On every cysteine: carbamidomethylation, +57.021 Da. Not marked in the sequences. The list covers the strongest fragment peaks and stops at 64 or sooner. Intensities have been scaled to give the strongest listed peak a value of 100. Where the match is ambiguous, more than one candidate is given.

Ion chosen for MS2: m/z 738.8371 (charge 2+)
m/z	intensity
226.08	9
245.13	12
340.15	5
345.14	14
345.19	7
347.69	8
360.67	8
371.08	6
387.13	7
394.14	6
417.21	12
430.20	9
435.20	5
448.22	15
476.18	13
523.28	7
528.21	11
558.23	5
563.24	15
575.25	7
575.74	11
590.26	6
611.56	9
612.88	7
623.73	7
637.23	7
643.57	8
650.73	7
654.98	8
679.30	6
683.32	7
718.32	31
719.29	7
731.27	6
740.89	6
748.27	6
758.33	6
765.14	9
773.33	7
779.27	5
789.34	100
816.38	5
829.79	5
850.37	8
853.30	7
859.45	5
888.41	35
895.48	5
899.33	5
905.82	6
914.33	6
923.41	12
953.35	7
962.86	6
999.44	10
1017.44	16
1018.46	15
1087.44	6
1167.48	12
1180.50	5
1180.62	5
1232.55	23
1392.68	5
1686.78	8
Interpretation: LMSQEVPEDWDK
P(correct): 99%
Formula: C64H97N15O23S
Monoisotopic mass: 1475.6602 Da
Precursor mass error: -0.4 ppm
Cleavages seen: 6 of 11
Source protein: Protein disulfide-isomerase (P4hb, P09103)
Residues: 357-368
Protein's organism: Mus musculus
Measured neutral mass: 1475.660 Da
Peak labels:
448.22  y3
563.24  y4
789.34  y6
888.41  y7
1017.44  y8
1232.55  y10
245.13  b2
430.20  y3-18
999.44  y8-18
345.14  internal-SQE
476.18  internal-MSQE
528.21  internal-PEDW

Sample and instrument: Sample source (organism): Mus musculus. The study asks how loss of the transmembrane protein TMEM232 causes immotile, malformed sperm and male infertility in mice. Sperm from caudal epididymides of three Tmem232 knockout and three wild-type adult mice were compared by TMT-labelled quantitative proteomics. Experimental condition: material: sperm from caudal epididymis; time: 8 weeks old; multiplexed genotypes: Tmem232 knockout and wild type. Digestion protease: trypsin. Spectra from timsTOF Pro. Peaks come from MaxQuant's processed lists, in which most multiply charged fragments are given as 1+.